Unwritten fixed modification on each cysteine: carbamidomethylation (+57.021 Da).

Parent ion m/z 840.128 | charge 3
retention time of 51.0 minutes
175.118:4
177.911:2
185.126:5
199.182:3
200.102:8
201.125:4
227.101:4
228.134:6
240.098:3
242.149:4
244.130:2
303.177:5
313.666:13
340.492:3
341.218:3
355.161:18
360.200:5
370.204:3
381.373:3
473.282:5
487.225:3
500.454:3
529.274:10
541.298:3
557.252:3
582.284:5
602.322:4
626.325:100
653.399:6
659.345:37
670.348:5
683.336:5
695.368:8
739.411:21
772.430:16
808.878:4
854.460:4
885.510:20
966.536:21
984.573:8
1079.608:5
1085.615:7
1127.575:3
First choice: ALLQQVMSLTPEQINLLPPEQR
Estimated probability: 0.99
Modified residues: none; Elemental formula: C111H188N30O34S; Theoretical neutral mass: 2517.3625 Da; Share of listed intensity explained: 63%; Backbone bonds with an ion: 10 of 21; Observed mass: 2517.362 Da; Order not fixed by the main ion series: A1-L2, L3-V6, M7-T10, P11-Q13, N15-L16, P19-E20
Ions assigned: y5+ 626.325, y8+ 966.536, y6+ 739.411, int(PEQ) 355.161, y5++ 313.666, y4+ 529.274, int(PEQINL) 695.368, b10+ 1085.615, int(QV) 228.134, b6+ 653.399, int(PEQIN) 582.284, y9+ 1079.608, b2+ 185.126, y2+ 303.177, int(SL) 201.125, int(PE) 227.101, y1+ 175.118, int(LQ) 242.149, y6++ 370.204, int(INL) 341.218

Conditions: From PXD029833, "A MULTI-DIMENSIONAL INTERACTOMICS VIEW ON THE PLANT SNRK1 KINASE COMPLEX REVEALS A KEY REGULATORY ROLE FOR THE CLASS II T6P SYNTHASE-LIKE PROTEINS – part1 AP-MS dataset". Organism of origin: Arabidopsis thaliana. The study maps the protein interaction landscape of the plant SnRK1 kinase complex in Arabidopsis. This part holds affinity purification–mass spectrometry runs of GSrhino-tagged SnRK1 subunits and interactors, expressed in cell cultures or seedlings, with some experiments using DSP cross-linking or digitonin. For digestion, trypsin was used.